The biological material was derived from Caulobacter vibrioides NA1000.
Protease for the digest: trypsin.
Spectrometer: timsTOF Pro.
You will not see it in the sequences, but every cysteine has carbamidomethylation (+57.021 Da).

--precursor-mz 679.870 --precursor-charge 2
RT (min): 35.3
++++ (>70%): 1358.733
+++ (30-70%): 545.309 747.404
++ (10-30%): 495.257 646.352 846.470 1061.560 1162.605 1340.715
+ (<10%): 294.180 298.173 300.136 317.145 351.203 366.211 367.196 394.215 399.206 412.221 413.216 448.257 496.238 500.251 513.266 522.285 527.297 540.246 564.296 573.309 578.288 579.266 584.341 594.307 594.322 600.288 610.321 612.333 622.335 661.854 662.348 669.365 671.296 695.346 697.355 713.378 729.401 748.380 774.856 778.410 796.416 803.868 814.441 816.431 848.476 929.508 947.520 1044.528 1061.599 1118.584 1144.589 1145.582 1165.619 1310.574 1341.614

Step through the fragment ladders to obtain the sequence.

The precursor ion (m/z 679.870, charge 2+) has a neutral mass of 1357.725 Da.

The y series is read from the C-terminus and starts from water plus a proton (19.018):
y2 294.180: +275.162 = maybe F + K; order not shown
y3 351.203: +57.023 = G
y4 448.257: +97.054 = P
y5 545.309: +97.052 = P
y6 646.352: +101.043 = T
y7 747.404: +101.052 = T
y8 846.470: +99.066 = V
y9 947.520: +101.050 = T
y10 1061.560: +114.040 = N
y11 1162.605: +101.045 = T
From the final y ion to the full peptide (MH+): 196.13 = maybe P + V; order not shown

b-ion ladder, read starting at the N-terminus, from a single proton (1.007):
b? 298.173: +297.166 = an open gap
b? 412.221: +114.048 = N
b? 513.266: +101.045 = T
b? 612.333: +99.067 = V
b? 713.378: +101.045 = T
b? 814.441: +101.063 = T

So far the sequence reads {196.13}TNTVTTPPG{275.162}, with masses in place of the unread parts.

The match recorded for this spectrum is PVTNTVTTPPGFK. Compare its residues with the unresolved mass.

196.13: PV, 196.121 by calculation
275.162: FK, 275.163 by calculation
Its calculated mass is 1357.724 Da, and the precursor gives 1357.725.

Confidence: almost certain
Fragment matches: 294.180 [y2] | 351.203 [y3] | 448.257 [y4] | 545.309 [y5] | 646.352 [y6] | 747.404 [y7] | 846.470 [y8] | 947.520 [y9] | 1061.560 [y10] | 1162.605 [y11] | 298.173 [b3] | 412.221 [b4] | 513.266 [b5] | 612.333 [b6] | 713.378 [b7] | 814.441 [b8] | 729.401 [y7-18] | 929.508 [y9-18] | 1044.528 [y10-17] | 522.285 [y10-18(2+)] | 1144.589 [y11-18] | 1145.582 [y11-17] | 622.335 [y12-18(2+)] | 394.215 [b4-18] | 495.257 [b5-18] | 496.238 [b5-17] | 594.322 [b6-18] | 796.416 [b8-18] | 584.341 [a6] | 1358.733 [precursor] | 317.145 [int TNT]